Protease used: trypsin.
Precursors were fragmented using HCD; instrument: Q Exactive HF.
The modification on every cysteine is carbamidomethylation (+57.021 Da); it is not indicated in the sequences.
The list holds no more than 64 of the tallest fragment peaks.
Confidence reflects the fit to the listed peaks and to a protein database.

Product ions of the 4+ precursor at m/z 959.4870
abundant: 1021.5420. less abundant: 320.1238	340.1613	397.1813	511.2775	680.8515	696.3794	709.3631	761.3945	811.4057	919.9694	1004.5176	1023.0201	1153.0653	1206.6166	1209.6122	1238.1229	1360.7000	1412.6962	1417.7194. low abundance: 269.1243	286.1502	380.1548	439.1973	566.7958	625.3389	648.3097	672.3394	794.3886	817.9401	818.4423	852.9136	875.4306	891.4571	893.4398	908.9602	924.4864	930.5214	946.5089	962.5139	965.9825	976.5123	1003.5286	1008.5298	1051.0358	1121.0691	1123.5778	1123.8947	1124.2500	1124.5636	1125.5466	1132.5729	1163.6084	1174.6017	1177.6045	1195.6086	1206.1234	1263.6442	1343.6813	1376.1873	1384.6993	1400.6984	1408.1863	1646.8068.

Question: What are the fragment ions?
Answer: 1021.5420 is y(9), 320.1238 is b(3), 811.4057 is y(7), 1412.6962 is b(12), 1238.1229 is b(24)²⁺, 1206.6166 is y(11), 511.2775 is y(9)²⁺, 1153.0653 is b(22)²⁺, 1004.5176 is y(9)-NH3, 340.1613 is PGGQ internal, 680.8515 is y(13)²⁺, 1360.7000 is y(13), 1417.7194 is y(14), 1209.6122 is b(23)²⁺, 696.3794 is y(6), 709.3631 is y(14)²⁺, 1124.5636 is b(21)²⁺, 1051.0358 is b(20)²⁺, 1263.6442 is y(12), 924.4864 is y(8), 1384.6993 is a(12), 648.3097 is PIDANH internal, 965.9825 is b(18)²⁺, 286.1502 is ER internal, 1646.8068 is b(14), 1003.5286 is y(9)-H2O, 1132.5729 is y(10)-NH3, 1123.5778 is y(33)³⁺, 625.3389 is y(5), 672.3394 is y(13)-NH3²⁺, 1400.6984 is y(14)-NH3, 908.9602 is b(16)²⁺, 566.7958 is y(10)-NH3²⁺, 269.1243 is GPGG internal

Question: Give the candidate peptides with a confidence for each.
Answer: GDFFPPERPQQLPHGLGGIGM[+15.9949]GLGPGGQPIDANHLNK (secure, 99%)

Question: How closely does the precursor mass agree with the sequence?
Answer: The m/z calculates to 959.4838, so the error is +3.4 ppm.

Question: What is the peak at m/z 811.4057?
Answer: It is y(7) at m/z 811.4057: the last 7 residues (DANHLNK), charge 1+.

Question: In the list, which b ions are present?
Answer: b3, b12, b14, b16, b18, b20, b21, b22, b23 and b24.